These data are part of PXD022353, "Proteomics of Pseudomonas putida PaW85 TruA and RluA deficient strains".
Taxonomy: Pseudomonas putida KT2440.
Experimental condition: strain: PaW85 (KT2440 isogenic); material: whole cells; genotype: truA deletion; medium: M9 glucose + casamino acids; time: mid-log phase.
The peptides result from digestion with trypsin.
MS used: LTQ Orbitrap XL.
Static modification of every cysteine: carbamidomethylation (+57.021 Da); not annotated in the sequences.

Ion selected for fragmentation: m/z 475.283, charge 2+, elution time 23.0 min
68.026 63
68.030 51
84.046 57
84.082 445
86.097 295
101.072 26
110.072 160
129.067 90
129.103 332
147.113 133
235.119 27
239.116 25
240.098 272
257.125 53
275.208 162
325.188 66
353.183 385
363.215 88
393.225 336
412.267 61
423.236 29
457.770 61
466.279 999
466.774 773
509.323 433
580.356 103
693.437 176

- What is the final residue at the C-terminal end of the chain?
  Lysine, i.e. K.

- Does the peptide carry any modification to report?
  No modifications to list.

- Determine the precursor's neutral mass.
  948.551 Da. Working: subtract the proton mass 1.00728 from the m/z, then multiply by 2.

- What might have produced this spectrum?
  QQLAPHKK - confident, 99%

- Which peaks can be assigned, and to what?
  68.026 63 n/a
68.030 51 n/a
84.046 57 Q-NH3 immonium
84.082 445 K-NH3 immonium
86.097 295 L/I immonium
101.072 26 a_1
110.072 160 H immonium
129.067 90 n/a
129.103 332 y_1-H2O
147.113 133 y_1
235.119 27 PH internal
239.116 25 b_2-H2O
240.098 272 b_2-NH3
257.125 53 b_2
275.208 162 y_2
325.188 66 n/a
353.183 385 b_3-NH3
363.215 88 PHK internal
393.225 336 b_7-H2O 2+
412.267 61 y_3
423.236 29 b_4-H2O
457.770 61 n/a
466.279 999 precursor-H2O 2+
466.774 773 precursor-NH3 2+
509.323 433 y_4
580.356 103 y_5
693.437 176 y_6